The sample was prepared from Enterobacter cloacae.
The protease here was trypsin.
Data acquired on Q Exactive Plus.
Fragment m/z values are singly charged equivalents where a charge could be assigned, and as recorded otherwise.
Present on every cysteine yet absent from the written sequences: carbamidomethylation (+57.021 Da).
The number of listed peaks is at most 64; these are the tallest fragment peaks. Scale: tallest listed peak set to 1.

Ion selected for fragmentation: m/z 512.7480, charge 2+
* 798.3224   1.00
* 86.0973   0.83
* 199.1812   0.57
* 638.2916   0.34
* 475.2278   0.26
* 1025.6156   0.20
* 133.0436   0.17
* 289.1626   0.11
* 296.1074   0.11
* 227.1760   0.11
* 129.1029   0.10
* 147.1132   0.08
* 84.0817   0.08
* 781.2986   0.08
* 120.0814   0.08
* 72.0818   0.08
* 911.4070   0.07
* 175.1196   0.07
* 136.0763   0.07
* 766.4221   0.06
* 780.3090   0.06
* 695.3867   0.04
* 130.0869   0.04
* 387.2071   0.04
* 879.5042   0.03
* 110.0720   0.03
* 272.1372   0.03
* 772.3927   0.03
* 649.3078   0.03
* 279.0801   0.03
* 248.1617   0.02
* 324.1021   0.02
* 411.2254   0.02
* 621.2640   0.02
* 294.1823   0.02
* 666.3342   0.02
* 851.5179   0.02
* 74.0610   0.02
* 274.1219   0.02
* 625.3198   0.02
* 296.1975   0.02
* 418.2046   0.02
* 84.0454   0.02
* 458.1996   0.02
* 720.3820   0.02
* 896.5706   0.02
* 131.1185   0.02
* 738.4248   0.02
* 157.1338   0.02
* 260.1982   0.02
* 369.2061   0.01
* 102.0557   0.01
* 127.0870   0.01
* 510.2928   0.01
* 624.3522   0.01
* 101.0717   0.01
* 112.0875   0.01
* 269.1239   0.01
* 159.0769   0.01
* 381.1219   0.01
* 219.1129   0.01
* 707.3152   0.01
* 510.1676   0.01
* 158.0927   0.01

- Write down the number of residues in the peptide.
  Residue count: 8.

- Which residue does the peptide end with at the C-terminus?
  Arginine, i.e. R.

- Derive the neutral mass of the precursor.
  Mass (neutral) 1023.481 Da, computed as (m/z − 1.00728) × 2.

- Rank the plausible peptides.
  LICYGENR
Conf.: 0.99
Could also be: none

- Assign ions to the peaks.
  {"84.0454": "imm(E-H2O)", "86.0973": "imm(L/I)", "102.0557": "imm(E)", "112.0875": "imm(R-NH3)", "133.0436": "imm(C(cam))", "136.0763": "imm(Y)", "158.0927": "y1-NH3", "175.1196": "y1", "199.1812": "a2", "227.1760": "b2", "272.1372": "y2-NH3", "274.1219": "int IC", "289.1626": "y2", "296.1074": "int CY-CO", "324.1021": "int CY", "381.1219": "int CYG", "387.2071": "b3", "418.2046": "y3", "458.1996": "y4-NH3", "475.2278": "y4", "510.1676": "int CYGE", "621.2640": "y5-NH3", "638.2916": "y5", "780.3090": "y6-H2O", "781.2986": "y6-NH3", "798.3224": "y6", "911.4070": "y7"}

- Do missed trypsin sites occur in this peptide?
  No missed sites.

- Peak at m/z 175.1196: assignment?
  The ion observed at m/z 175.1196 is y1. It represents the last residue (R), charge 1+.